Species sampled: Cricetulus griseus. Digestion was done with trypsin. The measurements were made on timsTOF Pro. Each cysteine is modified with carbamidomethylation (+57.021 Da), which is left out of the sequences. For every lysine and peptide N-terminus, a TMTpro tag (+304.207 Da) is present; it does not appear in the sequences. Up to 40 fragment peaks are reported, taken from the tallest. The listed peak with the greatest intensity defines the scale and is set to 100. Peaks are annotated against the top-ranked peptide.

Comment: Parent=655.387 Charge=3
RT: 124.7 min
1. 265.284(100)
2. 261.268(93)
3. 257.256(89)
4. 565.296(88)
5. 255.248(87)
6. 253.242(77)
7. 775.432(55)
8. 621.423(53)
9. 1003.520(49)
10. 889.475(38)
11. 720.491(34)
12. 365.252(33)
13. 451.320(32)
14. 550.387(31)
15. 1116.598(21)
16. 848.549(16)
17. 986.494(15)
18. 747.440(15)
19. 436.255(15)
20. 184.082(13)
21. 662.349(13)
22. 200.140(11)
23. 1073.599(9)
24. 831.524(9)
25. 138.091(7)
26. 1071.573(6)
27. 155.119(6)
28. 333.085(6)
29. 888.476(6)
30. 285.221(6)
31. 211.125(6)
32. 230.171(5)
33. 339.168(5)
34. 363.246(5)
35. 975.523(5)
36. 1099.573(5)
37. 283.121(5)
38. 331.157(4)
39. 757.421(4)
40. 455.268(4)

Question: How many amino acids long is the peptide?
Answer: A total of 12 residues.

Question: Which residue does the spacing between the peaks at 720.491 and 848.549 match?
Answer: gap=128.058; residue=glutamine (Q); residue mass=128.059

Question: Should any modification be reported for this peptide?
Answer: Nope.

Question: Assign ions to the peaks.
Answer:
m/z 565.296: b2
m/z 775.432: b4
m/z 621.423: y3
m/z 1003.520: b6
m/z 889.475: b5
m/z 720.491: y4
m/z 451.320: y1
m/z 550.387: y2
m/z 1116.598: b7
m/z 848.549: y5
m/z 986.494: b6-NH3
m/z 747.440: a4
m/z 436.255: b1
m/z 662.349: b3
m/z 831.524: y5-NH3
m/z 975.523: a6
m/z 1099.573: b7-NH3
m/z 757.421: b4-H2O

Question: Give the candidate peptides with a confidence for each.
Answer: MEPLNNLQVAVK
How sure: 99%

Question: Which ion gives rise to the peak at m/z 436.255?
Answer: m/z 436.255 is b1: the first residue (M), charge 1+.

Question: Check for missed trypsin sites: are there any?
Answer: Zero.

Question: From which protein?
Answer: AP-1 complex subunit beta-1-like protein (H671_1g1182, A0A061INS0), residues 806 to 817; the same sequence is also encoded elsewhere (other genes: 4).

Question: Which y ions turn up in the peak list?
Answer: y1, y2, y3, y4 and y5.